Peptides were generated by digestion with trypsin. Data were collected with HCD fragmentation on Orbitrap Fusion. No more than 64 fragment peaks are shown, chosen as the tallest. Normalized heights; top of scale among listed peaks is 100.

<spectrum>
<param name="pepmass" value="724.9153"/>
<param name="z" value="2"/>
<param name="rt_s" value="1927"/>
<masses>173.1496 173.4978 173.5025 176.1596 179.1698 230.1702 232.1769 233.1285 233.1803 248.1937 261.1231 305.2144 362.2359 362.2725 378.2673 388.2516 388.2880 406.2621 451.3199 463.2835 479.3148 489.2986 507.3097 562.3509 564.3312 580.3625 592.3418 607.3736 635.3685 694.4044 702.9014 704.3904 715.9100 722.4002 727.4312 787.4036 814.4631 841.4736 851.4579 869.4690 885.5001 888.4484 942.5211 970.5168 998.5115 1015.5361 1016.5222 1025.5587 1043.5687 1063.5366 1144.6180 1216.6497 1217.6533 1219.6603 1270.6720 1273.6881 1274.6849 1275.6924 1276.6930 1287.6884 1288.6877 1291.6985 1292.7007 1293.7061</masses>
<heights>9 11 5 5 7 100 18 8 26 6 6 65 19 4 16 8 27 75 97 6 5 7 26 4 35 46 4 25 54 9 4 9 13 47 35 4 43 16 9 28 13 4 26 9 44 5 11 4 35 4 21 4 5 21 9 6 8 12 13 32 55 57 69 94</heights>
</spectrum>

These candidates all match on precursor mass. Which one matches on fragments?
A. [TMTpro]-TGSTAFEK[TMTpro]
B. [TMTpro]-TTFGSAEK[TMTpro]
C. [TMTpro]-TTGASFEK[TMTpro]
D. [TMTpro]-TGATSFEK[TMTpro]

C.

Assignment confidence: 0.99
Identified fragments:
305.2144 tag ion
378.2673 a1
406.2621 b1
451.3199 y1
479.3148 a2
489.2986 b2-H2O
507.3097 b2
562.3509 y2-H2O
564.3312 b3
580.3625 y2
607.3736 a4
635.3685 b4
694.4044 a5
704.3904 b5-H2O
715.9100 precursor-H2O++
722.4002 b5
727.4312 y3
814.4631 y4
841.4736 a6
851.4579 b6-H2O
869.4690 b6
885.5001 y5
942.5211 y6
970.5168 a7
998.5115 b7
1025.5587 y7-H2O
1043.5687 y7